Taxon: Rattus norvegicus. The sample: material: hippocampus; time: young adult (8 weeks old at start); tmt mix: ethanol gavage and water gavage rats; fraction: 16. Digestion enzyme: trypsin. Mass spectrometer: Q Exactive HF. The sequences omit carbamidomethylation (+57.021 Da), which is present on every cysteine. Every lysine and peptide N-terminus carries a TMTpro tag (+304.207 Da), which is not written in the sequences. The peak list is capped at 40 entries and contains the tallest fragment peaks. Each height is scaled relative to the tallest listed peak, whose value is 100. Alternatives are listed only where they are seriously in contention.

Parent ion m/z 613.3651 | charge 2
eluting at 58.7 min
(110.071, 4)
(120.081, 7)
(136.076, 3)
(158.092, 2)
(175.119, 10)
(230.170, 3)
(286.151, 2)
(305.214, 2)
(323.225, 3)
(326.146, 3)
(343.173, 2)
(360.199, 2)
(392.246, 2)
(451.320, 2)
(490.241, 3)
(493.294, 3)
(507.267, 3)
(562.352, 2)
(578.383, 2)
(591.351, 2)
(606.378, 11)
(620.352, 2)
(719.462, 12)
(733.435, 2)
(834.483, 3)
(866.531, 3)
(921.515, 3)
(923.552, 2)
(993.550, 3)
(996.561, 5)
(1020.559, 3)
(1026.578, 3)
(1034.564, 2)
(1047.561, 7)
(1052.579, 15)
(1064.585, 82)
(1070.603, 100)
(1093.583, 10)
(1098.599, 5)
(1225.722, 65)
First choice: STLLFGQR (prob. 99%)
Modifications: only the fixed ones
Chemical formula: C49[13C]7H93N13[15N]2O15
Monoisotopic mass: 1224.7151 Da
Precursor mass error: +0.4 ppm
Cleavages seen: 7 of 7
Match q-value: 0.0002
From protein: Kinesin-1 heavy chain (Kif5b, Q2PQA9)
Species: Rattus norvegicus
Residues whose order the peaks leave open: none
Assigned peaks: precursor at 1225.722, b4 at 719.462, b3 at 606.378, y1 at 175.119, immonium F at 120.081, b5 at 866.531, b2 at 493.294, y7 at 834.483, y4-NH3 at 490.241, y4 at 507.267, tag ion at 305.214, b6 at 923.552, y6 at 733.435, y1-NH3 at 158.092, y3-NH3 at 343.173, a3 at 578.383, b1 at 392.246, y5 at 620.352, y3 at 360.199, y2-NH3 at 286.151